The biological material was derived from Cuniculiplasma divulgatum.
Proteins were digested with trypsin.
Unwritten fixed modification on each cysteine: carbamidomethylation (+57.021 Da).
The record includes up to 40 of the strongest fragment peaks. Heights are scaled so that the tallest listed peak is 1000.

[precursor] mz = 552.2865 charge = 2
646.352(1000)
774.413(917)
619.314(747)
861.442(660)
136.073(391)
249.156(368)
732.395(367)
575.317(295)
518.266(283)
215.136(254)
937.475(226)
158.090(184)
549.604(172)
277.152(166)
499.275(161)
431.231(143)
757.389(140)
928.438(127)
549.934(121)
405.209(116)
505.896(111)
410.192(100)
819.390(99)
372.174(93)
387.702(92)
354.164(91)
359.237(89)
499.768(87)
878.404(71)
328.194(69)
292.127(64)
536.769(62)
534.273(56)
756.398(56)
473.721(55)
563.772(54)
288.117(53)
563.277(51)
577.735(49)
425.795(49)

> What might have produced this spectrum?
EIELTSGAQR
Est. probability: 0.99

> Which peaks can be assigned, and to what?
- 158.090: y1-NH3
- 215.136: a2
- 354.164: b3-H2O
- 372.174: b3
- 431.231: y4
- 518.266: y5
- 619.314: y6
- 732.395: y7
- 861.442: y8

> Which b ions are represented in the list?
b3.

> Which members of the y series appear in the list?
y4, y5, y6, y7 and y8.

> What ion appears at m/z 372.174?
Identity of m/z 372.174: b3 - the first 3 residues (EIE), charge 1+.

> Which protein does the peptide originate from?
Aspartate--tRNA(Asp) ligase (aspS, A0A1N5TJ42), residues 348 to 357.